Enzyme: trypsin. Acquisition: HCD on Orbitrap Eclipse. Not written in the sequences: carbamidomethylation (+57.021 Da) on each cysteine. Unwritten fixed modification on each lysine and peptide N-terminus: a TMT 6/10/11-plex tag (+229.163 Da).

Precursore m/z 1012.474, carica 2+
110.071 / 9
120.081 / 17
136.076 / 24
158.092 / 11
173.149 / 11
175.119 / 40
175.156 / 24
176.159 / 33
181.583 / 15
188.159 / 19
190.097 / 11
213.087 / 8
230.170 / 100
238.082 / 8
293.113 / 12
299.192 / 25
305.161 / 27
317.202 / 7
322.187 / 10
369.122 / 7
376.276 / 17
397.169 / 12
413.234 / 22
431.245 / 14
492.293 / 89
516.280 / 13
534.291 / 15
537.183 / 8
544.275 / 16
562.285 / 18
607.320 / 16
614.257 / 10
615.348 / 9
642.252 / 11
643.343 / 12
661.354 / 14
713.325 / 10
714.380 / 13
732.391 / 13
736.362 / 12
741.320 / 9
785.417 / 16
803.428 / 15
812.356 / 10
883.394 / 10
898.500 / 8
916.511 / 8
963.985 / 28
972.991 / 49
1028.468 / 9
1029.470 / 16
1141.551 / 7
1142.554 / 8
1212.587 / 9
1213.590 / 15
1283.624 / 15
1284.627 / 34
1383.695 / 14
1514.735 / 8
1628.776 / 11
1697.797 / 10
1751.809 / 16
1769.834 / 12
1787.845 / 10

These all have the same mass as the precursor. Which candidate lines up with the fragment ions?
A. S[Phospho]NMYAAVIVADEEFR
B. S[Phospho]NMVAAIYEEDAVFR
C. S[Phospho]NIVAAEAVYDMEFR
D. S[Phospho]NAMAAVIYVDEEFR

The answer is B. Count the b and y ions that match: 4 for A, 14 for B, 3 for C and 3 for D.

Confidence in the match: 99%
Assignments: imm. F (120.081), imm. Y (136.076), y1-NH3 (158.092), y1 (175.119), cleaved tag (230.170), internal YE (293.113), y2-NH3 (305.161), y2 (322.187), b1 (397.169), b2-H3PO4 (413.234), y4 (492.293), internal YEED (537.183), b3-H3PO4 (544.275), y5 (607.320), a3 (614.257), b3 (642.252), b4-H3PO4 (643.343), a4 (713.325), b5-H3PO4 (714.380), y6 (736.362), b4 (741.320), b6-H3PO4 (785.417), b5 (812.356), b6 (883.394), b7-H3PO4 (898.500), y8 (1028.468), y9 (1141.551), y9 isotope (1142.554), y10 (1212.587), y11 (1283.624)